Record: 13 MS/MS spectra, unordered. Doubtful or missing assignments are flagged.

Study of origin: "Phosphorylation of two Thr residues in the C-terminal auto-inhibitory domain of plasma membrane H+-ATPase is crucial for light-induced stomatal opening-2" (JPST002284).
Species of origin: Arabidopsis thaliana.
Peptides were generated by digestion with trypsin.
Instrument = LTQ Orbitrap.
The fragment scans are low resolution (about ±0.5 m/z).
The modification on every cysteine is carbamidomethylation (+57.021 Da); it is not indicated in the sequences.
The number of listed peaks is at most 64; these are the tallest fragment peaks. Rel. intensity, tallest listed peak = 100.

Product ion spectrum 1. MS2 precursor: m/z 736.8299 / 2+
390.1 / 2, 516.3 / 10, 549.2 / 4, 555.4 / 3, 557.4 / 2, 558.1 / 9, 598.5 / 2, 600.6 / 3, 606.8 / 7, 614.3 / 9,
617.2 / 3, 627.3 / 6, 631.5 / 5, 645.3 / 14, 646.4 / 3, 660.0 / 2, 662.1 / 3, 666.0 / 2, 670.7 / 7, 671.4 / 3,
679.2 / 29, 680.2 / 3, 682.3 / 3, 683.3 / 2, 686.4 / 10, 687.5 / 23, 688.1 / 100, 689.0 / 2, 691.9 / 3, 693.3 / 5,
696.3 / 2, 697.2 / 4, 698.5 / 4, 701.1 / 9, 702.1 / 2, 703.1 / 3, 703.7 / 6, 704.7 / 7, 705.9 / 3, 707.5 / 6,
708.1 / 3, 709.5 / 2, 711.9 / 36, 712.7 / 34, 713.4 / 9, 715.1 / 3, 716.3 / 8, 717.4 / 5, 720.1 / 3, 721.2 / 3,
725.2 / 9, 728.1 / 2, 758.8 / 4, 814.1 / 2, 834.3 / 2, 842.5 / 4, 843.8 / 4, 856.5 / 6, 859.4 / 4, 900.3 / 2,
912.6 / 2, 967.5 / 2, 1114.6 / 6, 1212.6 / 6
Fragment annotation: {"y4": 557.4, "y5 +G": 614.3, "y7 +IE": 856.5, "y11": 1212.6, "b8": 859.4, "y5-H3PO4": 516.3, "y6-H3PO4": 645.3, "y6-H2O": 725.2, "y11-H3PO4": 1114.6, "y11-H3PO4^2": 558.1, "b7-NH3": 713.4, "b8-NH3": 842.5, "prec-H3PO4^2": 688.1, "y6-H3PO4 13C": 646.4}
First choice: IFGGNQIEGS(+79.97)TNR - fairly confident; or IFGGNQIEGST(+79.97)NR - doubtful
The peaks do not settle the modification site.
Intensity explained: 39%

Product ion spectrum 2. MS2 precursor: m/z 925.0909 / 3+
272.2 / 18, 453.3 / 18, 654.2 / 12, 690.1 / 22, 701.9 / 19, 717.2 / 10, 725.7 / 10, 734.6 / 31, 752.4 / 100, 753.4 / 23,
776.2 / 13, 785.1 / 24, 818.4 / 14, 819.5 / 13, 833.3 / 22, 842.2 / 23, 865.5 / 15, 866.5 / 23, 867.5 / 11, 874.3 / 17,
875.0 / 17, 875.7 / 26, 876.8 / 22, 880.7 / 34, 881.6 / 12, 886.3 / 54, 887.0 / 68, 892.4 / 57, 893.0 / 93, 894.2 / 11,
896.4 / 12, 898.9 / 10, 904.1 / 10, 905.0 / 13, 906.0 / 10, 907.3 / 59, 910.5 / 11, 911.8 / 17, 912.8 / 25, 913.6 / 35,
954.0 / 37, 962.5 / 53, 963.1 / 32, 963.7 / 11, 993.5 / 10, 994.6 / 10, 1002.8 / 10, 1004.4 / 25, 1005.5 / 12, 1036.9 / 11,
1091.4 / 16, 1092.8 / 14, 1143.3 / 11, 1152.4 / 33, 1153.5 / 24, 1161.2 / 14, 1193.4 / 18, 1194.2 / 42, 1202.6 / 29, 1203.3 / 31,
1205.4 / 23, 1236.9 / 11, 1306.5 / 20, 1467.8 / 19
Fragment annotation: {"y2 +PR": 272.2, "y3 +T(+79.97)": 453.3, "y6 +PTT": 752.4, "y8 +AT(+79.97)": 1004.4, "y9 +S": 1091.4, "y10 +N": 1205.4, "y11 +T": 1306.5, "y18^2": 1036.9, "y21^2 +NSI": 1193.4, "b13": 1467.8, "b13^2": 734.6, "b14^2 +T": 785.1, "b15^2 +N": 842.2, "b21^2": 1161.2, "y9-H3PO4": 993.5, "y15-H2O^2": 865.5, "b18-H3PO4^2": 962.5, "b22-H3PO4^2": 1202.6, "y15^2 or y16-H3PO4^2": 874.3, "prec-H3PO4^3": 892.4, "y6 13C": 753.4, "y8 13C": 1005.5}
First choice: WNSNSIKVPEAQITNSAT(+79.97)PTTT(+79.97)PR - leaning; or WNSNSIKVPEAQITNS(+79.97)ATPTTT(+79.97)PR - doubtful
The peaks do not settle the modification site.

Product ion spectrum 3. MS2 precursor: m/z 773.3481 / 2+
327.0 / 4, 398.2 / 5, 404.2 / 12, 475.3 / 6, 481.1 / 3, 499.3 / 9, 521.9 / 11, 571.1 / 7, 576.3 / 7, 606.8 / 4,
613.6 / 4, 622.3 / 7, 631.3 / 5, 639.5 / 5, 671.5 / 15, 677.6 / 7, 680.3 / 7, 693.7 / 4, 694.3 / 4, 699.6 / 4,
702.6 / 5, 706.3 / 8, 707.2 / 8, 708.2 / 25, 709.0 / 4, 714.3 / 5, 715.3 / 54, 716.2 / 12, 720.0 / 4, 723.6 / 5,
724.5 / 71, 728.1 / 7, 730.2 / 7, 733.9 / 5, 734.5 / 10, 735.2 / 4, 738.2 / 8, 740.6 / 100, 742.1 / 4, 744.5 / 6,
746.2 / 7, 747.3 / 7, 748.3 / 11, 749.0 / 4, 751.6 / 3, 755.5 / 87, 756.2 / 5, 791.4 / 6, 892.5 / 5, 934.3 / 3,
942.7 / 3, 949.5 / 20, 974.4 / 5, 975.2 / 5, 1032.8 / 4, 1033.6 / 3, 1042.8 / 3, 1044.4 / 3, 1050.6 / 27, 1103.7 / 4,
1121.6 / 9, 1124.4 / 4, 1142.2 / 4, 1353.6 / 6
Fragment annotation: {"y3 +TQR": 404.2, "y4 +A": 475.3, "y5 +T": 576.3, "y7 +NT": 791.4, "y8 +T": 892.5, "y9 +G": 949.5, "y10 +T": 1050.6, "y11 +A": 1121.6, "y13^2 +S(+79.97)A": 680.3, "b8": 755.5, "y13-H2O^2": 671.5, "b5-H3PO4": 398.2, "b6-H3PO4": 499.3, "b12-H3PO4": 1044.4, "b12-H2O": 1124.4, "b14-H2O": 1353.6, "prec-H3PO4^2": 724.5}
First choice: SVS(+79.97)AATGTNTTATQR - fairly confident; or S(+79.97)VSAATGTNTTATQR - doubtful
The peaks do not settle the modification site.
Intensity explained: 42%

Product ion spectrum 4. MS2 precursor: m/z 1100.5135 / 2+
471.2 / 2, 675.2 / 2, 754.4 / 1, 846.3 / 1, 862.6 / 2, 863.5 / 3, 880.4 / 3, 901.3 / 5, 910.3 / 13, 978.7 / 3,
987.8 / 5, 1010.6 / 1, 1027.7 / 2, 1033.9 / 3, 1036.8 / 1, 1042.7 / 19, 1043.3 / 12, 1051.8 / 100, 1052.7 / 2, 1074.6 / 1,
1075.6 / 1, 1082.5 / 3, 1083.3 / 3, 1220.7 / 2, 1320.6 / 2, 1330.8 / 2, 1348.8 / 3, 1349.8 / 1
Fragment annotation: {"y8": 880.4, "y12": 1348.8, "y16^2": 910.3, "b11": 1320.6, "y8-NH3": 863.5, "b7-H3PO4": 754.4, "b9-H3PO4": 1010.6, "prec-H3PO4^2": 1051.8, "y12 13C": 1349.8}
First choice: (+42.01)-SAT(+79.97)PEEDKKPDQGAHINLK - tentative; or (+42.01)-S(+79.97)ATPEEDKKPDQGAHINLK - tentative
The peaks do not settle the modification site.

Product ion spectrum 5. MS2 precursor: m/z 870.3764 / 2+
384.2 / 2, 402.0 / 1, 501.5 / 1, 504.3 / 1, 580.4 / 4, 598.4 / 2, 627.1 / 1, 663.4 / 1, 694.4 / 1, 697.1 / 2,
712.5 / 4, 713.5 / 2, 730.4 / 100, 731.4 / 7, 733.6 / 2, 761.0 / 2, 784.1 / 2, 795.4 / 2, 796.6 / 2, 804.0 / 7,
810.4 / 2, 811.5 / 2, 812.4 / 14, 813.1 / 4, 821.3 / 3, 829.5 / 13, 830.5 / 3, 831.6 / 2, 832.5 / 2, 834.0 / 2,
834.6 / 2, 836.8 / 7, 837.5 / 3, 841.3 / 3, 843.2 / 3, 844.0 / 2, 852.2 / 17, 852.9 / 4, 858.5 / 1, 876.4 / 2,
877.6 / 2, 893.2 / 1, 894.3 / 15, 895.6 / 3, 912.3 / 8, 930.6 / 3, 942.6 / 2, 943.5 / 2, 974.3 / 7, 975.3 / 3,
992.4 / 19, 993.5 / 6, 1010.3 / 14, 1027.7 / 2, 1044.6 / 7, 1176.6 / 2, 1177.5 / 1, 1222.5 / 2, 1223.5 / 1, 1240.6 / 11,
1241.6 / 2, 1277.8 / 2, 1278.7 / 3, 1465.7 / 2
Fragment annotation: {"y7": 730.4, "y8 +V": 829.5, "y10 +NT": 1044.6, "y12 +PV": 1240.6, "b10": 1010.3, "y8-NH3": 812.4, "b7-H3PO4": 598.4, "b9-NH3": 894.3, "b10-H2O": 992.4, "b10-H3PO4 or y9-H2O": 912.3, "y7 13C": 731.4, "y8 13C": 830.5, "y12 13C": 1241.6}
First choice: SGS(+79.97)STPVNTVPENDGAK - doubtful; or SGSS(+79.97)TPVNTVPENDGAK - doubtful; or S(+79.97)GSSTPVNTVPENDGAK - doubtful; or SGSST(+79.97)PVNTVPENDGAK - doubtful
The peaks do not settle the modification site.

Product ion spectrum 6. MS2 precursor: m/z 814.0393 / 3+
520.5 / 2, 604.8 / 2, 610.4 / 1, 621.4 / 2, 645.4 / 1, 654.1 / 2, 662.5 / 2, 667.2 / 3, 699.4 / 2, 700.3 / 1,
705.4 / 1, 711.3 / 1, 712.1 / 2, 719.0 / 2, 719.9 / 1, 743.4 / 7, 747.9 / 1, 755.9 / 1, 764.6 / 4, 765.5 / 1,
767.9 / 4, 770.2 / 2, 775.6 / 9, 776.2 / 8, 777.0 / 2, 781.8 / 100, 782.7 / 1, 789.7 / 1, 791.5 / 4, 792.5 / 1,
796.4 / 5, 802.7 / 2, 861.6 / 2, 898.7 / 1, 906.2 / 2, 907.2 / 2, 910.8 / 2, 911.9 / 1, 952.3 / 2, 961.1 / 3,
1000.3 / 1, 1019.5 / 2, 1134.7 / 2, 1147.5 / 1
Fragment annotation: {"y7": 791.5, "y9 +LD": 1019.5, "y10 +D": 1134.7, "y20^3": 775.6, "b11^2": 654.1, "b13^2 +DL": 767.9, "b11-H3PO4^2": 604.8, "b12-H3PO4^2": 662.5, "b13-H3PO4^2": 719.0, "prec-H3PO4^3": 781.8, "y7 13C": 792.5}
First choice: DNDGNES(+79.97)PRKLDLDGLTPFEK - fairly confident
Intensity explained: 65%

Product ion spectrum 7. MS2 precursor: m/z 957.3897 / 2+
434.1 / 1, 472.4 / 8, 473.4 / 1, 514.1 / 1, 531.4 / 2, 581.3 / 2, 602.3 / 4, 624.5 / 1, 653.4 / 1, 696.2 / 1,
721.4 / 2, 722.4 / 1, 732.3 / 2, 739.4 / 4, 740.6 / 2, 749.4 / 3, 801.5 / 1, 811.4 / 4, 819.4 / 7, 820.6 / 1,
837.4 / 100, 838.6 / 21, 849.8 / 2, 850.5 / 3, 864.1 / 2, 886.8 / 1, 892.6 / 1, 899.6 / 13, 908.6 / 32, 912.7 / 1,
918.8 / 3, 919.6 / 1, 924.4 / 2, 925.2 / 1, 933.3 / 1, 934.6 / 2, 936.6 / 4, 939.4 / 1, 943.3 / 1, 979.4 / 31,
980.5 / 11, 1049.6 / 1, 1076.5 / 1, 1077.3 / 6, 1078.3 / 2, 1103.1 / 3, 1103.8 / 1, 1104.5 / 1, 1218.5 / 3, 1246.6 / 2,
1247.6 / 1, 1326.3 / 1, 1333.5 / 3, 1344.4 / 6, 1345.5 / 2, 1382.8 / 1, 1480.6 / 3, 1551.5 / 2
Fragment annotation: {"y4": 472.4, "y7 +PST(+79.97)": 837.4, "y8 +V": 936.6, "y10 +DS(+79.97)": 1218.5, "y11 +D": 1333.5, "y12 +F": 1480.6, "b7": 811.4, "b9 +S(+79.97)V": 1077.3, "y7-H3PO4": 739.4, "y7-H2O": 819.4, "b9-H3PO4": 979.4, "b10-H3PO4": 1076.5, "b12-H3PO4": 1344.4, "prec-H3PO4^2": 908.6, "y4 13C": 473.4, "y7-H3PO4 13C": 740.6, "y7-H2O 13C": 820.6, "b9-H3PO4 13C": 980.5, "b9 13C": 1078.3, "b12-H3PO4 13C": 1345.5}
First choice: SQFAFDDS(+79.97)VPST(+79.97)PLSR - leaning; or SQFAFDDS(+79.97)VPS(+79.97)TPLSR - doubtful
The peaks do not settle the modification site.

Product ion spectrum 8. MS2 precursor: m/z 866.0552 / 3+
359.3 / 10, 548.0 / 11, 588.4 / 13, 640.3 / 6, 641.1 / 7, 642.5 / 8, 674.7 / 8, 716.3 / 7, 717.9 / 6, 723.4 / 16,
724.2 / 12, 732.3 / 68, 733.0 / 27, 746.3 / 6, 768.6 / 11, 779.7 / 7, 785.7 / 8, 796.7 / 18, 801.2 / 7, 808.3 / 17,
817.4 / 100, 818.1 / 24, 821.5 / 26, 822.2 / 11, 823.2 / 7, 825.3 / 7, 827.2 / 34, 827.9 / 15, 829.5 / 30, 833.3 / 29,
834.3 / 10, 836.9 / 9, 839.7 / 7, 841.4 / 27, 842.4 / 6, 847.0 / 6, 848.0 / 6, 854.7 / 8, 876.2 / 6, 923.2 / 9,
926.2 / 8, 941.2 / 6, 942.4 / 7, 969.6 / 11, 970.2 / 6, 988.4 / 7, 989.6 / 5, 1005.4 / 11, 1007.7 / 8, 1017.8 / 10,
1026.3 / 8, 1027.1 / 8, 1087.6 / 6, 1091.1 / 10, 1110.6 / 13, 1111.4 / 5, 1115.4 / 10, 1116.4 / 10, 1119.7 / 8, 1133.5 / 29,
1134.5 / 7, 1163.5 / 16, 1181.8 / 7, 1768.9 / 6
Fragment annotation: {"y3 +SPR": 359.3, "y5 +TQ": 588.4, "y6 +Q": 716.3, "y7 +L": 829.5, "y11^2": 640.3, "y13^2 +PS": 732.3, "y14^2 +Q": 796.7, "y17^2 +GSD": 926.2, "y18^2 +S": 969.6, "y19^2 +N": 1026.3, "y20^2 +E": 1091.1, "b7": 746.3, "b10 +GSD": 1005.4, "b11 +Q": 1133.5, "b21^2": 1119.7, "b22^2 +S": 1163.5, "y13-H2O^2": 723.4, "b10-NH3": 988.4, "b11-NH3": 1116.4, "b16-H3PO4^2": 785.7, "b21-H2O^2": 1110.6, "b11 13C": 1134.5}
First choice: TNSIENSGSDQPSS(+79.97)PSVLQTQSPR - leaning; or TNSIENSGSDQPSSPS(+79.97)VLQTQSPR - doubtful; or TNSIENSGSDQPS(+79.97)SPSVLQTQSPR - doubtful
The peaks do not settle the modification site.

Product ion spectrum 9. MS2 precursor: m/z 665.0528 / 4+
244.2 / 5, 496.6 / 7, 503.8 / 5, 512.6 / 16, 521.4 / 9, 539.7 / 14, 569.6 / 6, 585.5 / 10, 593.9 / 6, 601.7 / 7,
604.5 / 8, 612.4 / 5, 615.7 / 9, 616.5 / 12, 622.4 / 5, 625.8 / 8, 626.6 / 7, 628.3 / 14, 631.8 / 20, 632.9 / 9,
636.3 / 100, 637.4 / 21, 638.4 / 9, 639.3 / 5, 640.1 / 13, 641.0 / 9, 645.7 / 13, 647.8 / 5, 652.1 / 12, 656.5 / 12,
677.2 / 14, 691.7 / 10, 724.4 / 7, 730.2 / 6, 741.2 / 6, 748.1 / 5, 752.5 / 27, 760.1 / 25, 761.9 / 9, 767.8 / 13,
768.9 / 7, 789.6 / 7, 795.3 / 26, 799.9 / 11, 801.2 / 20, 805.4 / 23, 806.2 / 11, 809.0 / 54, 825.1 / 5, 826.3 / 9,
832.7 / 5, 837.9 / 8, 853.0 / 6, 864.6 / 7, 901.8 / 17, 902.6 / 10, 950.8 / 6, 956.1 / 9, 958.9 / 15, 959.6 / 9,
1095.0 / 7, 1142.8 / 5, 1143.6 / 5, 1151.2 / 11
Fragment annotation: {"y2 +PK": 244.2, "y5 +DLL": 585.5, "y10^2": 604.5, "y12^2 +S(+79.97)E": 752.5, "y13^2 +L": 809.0, "y13^3": 539.7, "y15^2 +GE": 901.8, "y15^3": 601.7, "y16^2 +N": 958.9, "y20^3": 801.2, "b6": 741.2, "b9^2 +NGE": 521.4, "b19^2": 1151.2, "b19^3": 767.8, "y14-H2O^2": 864.6, "y15-H3PO4^2": 853.0, "b20^3 or b21-H3PO4^3": 805.4}
First choice: KQPEEENGELS(+79.97)ESEKDYDLLPK - leaning; or KQPEEENGELSES(+79.97)EKDYDLLPK - doubtful
The peaks do not settle the modification site.

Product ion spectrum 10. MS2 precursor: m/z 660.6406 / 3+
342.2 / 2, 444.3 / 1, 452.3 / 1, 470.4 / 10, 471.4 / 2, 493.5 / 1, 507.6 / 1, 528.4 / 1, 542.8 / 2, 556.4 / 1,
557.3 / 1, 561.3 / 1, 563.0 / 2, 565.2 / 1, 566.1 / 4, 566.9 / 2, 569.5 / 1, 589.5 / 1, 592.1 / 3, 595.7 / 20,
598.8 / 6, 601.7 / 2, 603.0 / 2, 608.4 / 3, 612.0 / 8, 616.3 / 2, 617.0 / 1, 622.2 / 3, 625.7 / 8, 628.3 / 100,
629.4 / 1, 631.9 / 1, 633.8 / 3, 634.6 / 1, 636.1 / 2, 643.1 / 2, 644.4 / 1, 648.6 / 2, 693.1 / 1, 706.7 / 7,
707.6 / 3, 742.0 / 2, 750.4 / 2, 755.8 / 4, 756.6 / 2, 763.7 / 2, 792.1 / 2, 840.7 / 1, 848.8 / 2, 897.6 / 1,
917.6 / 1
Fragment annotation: {"y4": 470.4, "y11^2": 616.3, "b17^3": 612.0, "y15-H3PO4^2": 792.1, "y17-H2O^3": 625.7, "b8-H3PO4": 750.4, "b12-H3PO4^2": 592.1, "prec-H3PO4^3": 628.3, "y4 13C": 471.4}
First choice: SVLGPKS(+79.97)VHGS(+79.97)AMVPPEK - tentative; or S(+79.97)VLGPKSVHGS(+79.97)AMVPPEK - tentative
The peaks do not settle the modification site.

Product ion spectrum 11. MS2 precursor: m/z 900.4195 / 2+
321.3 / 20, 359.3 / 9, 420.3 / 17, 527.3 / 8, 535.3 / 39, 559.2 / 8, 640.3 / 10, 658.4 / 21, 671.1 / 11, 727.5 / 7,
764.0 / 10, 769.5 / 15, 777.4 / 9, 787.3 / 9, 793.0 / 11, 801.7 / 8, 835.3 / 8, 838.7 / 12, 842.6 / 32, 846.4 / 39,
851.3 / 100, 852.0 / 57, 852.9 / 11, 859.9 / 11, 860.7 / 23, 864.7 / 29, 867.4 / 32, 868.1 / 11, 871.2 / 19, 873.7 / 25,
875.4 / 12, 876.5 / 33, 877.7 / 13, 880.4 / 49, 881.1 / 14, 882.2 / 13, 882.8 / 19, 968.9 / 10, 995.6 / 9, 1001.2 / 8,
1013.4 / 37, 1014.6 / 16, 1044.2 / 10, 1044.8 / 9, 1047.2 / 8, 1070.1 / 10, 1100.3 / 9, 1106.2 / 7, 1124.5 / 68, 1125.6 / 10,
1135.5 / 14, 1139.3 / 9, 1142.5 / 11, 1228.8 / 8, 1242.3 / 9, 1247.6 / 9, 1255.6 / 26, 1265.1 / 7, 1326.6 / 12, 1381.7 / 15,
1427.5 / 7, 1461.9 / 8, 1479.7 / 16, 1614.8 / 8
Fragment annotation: {"y3 +SSK": 321.3, "y4 +V": 420.3, "y5 +D": 535.3, "y8 +PTI": 846.4, "y9 +S(+79.97)": 1013.4, "y10 +E": 1142.5, "y11 +I": 1255.6, "y12 +A": 1326.6, "b7": 658.4, "b8 +E": 787.3, "b14": 1479.7, "y12-H3PO4": 1228.8, "b6-H2O": 527.3, "b7-H2O": 640.3, "b8-H2O": 769.5, "b12-H2O": 1247.6, "b14-H3PO4": 1381.7, "a11 or y10-H2O": 1124.5, "prec-H3PO4^2": 851.3, "y9 13C": 1014.6}
First choice: VSGETAIES(+79.97)PTIDVSSK - confident
Intensity explained: 43%

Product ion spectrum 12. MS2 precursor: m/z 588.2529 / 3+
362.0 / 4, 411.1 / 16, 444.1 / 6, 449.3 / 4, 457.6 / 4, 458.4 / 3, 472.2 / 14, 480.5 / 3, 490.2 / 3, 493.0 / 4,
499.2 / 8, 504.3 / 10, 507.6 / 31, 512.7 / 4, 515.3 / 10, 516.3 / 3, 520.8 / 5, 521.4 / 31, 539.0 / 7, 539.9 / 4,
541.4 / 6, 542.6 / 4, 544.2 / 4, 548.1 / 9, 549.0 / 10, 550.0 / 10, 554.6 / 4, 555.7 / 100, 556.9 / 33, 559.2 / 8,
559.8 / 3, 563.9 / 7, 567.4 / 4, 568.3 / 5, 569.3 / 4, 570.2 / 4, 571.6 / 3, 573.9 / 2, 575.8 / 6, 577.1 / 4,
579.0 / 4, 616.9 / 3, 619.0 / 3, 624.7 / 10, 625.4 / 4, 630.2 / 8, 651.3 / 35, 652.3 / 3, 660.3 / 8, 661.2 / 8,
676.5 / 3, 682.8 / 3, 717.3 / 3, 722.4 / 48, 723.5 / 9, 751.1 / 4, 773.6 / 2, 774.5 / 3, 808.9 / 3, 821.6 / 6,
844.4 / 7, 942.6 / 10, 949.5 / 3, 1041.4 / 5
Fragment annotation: {"y4": 504.3, "y5 +F": 651.3, "y6 +A": 722.4, "y7 +V": 821.6, "y7^2": 411.1, "y8^2 +Y": 493.0, "y9^2 +P": 541.4, "y10^2 +S(+79.97)": 624.7, "y13^2 +NNA": 774.5, "b4": 444.1, "b5 +A": 515.3, "b8 +S(+79.97)PY": 942.6, "b9 +V": 1041.4, "b9^2": 521.4, "b8-H3PO4": 844.4, "b10-H2O^2": 548.1, "prec-H3PO4^3": 555.7, "b5 13C": 516.3, "y5 13C": 652.3, "y6 13C": 723.5}
First choice: SQNNAS(+79.97)PYVAFNQDK - confident
Intensity explained: 55%

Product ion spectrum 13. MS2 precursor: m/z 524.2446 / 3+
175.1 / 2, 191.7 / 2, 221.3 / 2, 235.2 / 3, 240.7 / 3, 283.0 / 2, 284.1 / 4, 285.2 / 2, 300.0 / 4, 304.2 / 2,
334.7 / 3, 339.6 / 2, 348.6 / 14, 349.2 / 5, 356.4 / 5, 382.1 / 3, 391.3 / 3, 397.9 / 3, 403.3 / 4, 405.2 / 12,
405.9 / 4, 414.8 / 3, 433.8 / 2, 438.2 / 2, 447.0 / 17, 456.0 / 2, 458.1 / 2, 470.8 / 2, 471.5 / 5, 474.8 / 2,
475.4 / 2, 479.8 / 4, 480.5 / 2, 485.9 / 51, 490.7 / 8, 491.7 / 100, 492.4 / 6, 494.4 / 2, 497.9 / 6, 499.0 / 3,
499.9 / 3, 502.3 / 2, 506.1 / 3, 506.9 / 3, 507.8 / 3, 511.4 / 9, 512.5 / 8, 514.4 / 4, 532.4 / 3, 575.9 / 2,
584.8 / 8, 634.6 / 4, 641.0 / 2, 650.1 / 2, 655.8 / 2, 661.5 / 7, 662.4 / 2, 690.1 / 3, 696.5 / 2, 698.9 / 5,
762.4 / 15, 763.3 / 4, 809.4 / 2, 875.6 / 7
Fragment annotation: {"y2 +ER": 304.2, "y3 +V": 403.3, "y4 +E": 532.4, "y5 +E": 661.5, "y6 +T": 762.4, "y7 +L": 875.6, "b5": 696.5, "b5^2": 348.6, "b6 +L": 809.4, "b6^2": 405.2, "b7^2 +T": 456.0, "b9^2 +EE": 584.8, "b10^2 +V": 634.6, "b4-H3PO4^2": 235.2, "b6-H3PO4^2": 356.4, "b7-H2O^2": 447.0, "b8-H3PO4^2": 471.5, "b8-H2O^2": 511.4, "prec-H3PO4^3": 491.7, "y5 13C": 662.4, "y6 13C": 763.3}
First choice: RRS(+79.97)SELTEEVER - leaning; or RRSS(+79.97)ELTEEVER - doubtful
The peaks do not settle the modification site.